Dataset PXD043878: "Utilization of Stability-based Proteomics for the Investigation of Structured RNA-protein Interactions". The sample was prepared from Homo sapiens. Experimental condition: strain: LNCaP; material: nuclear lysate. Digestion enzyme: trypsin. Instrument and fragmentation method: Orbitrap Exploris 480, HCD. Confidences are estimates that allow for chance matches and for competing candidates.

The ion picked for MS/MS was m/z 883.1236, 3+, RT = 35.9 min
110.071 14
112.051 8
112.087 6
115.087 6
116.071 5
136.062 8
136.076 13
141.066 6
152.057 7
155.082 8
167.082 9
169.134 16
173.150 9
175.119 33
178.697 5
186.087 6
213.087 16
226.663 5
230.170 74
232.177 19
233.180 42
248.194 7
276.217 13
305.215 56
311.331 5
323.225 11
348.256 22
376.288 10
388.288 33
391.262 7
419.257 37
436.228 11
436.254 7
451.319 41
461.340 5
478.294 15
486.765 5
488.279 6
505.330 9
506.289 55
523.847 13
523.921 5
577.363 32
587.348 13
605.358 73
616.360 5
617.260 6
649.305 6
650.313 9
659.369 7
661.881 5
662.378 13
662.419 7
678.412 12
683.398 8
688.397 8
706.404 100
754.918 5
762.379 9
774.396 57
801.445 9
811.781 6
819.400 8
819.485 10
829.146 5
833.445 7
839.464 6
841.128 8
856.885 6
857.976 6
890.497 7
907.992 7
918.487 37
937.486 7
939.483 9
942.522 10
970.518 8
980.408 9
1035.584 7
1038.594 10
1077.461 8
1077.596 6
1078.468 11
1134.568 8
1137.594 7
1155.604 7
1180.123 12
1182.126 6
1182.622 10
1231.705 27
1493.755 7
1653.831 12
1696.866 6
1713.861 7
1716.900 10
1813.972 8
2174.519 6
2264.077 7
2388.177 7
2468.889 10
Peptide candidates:
1. (tmtpro)-NSVTPDMM(ox)EEM(ox)YK(tmtpro)K(tmtpro) [low]
2. (tmtpro)-NSVTPDM(ox)MEEM(ox)YK(tmtpro)K(tmtpro) [low]
3. (tmtpro)-NSVTPDM(ox)M(ox)EEMYK(tmtpro)K(tmtpro) [very low]
Too few site-determining ions to place the modification firmly.
Neutral mass: 2646.349 Da
Peak identities, taking the likeliest candidate:
b4+ 706.404
b3+ 605.358
whole tag 305.215
b2+ 506.289
y1+ 451.319
b6+ 918.487
b1+ 419.257
a3+ 577.363
a2+ 478.294
imm Y 136.076
y3++ 523.847
b3-H2O+ 587.348
a4+ 678.412
b4-H2O+ 688.397
a1+ 391.262
b2-H2O+ 488.279
y5++ 661.881